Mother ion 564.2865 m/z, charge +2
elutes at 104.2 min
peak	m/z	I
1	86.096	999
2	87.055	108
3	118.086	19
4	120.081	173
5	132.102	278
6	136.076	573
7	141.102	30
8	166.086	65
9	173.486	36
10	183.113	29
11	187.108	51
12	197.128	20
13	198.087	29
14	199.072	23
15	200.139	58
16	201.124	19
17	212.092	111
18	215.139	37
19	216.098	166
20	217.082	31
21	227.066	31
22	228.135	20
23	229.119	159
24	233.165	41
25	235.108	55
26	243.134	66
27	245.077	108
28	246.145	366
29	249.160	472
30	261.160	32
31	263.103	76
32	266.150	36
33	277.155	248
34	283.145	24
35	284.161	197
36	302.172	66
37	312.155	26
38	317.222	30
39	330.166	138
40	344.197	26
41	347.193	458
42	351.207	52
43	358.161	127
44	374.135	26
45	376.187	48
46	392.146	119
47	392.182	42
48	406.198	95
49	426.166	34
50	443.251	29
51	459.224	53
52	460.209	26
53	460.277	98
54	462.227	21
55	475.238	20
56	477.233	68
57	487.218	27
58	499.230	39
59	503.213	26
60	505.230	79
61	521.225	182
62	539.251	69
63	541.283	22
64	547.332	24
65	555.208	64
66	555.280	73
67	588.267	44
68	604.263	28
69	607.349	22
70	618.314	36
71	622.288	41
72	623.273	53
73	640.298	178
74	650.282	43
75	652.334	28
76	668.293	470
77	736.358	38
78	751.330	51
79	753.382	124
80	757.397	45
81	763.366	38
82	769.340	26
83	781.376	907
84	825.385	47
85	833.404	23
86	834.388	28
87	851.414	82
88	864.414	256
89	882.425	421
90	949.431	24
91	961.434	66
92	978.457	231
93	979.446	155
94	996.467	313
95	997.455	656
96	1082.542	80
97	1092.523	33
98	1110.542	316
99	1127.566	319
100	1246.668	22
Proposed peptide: YLEDFITNI
Probability: 0.99
Not ruled out: none close
Mass error: +3.4 ppm
Share of listed intensity explained: 76%
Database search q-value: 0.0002
Species: Homo sapiens
Measured neutral mass: 1126.558 Da
What each peak is:
86.096: L/I immonium
781.376: b6
136.076: Y immonium
249.160: a2
668.293: b5
347.193: y3
882.425: b7
246.145: y2
1127.566: precursor
996.467: b8
132.102: y1
864.414: b7-H2O
277.155: b2
978.457: b8-H2O
521.225: b4
640.298: a5
120.081: F immonium
216.098: internal TN
229.119: y2-NH3
979.446: b8-NH3
330.166: y3-NH3
358.161: internal LED
753.382: a6
392.146: internal EDF
245.077: internal ED
87.055: N immonium
460.277: y4
406.198: b3
851.414: y7
505.230: internal LEDF
263.103: internal DF
555.280: precursor-H2O^2
477.233: internal DFIT
243.134: internal LE
235.108: internal DF-CO
376.187: internal DFI
650.282: b5-H2O
233.165: internal FI-CO
763.366: b6-H2O
215.139: internal IT
261.160: internal FI
217.082: internal ED-CO
227.066: internal ED-H2O
443.251: y4-NH3
198.087: internal TN-H2O
834.388: y7-NH3
374.135: internal EDF-H2O
503.213: b4-H2O
833.404: y7-H2O
607.349: y5
228.135: y2-H2O
197.128: internal IT-H2O

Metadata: This one is from Homo sapiens. The sample: run type: fraction series; strain: SK-N-MC expressing HLA-A*02:01; material: cells; health: Ewing sarcoma; treatment: untreated; extract: HLA class I peptides (bb7.2 immunoprecipitation); fraction: 4. No protease was used to prepare these peptides. The mass spectrometer used for acquisition was Orbitrap Fusion.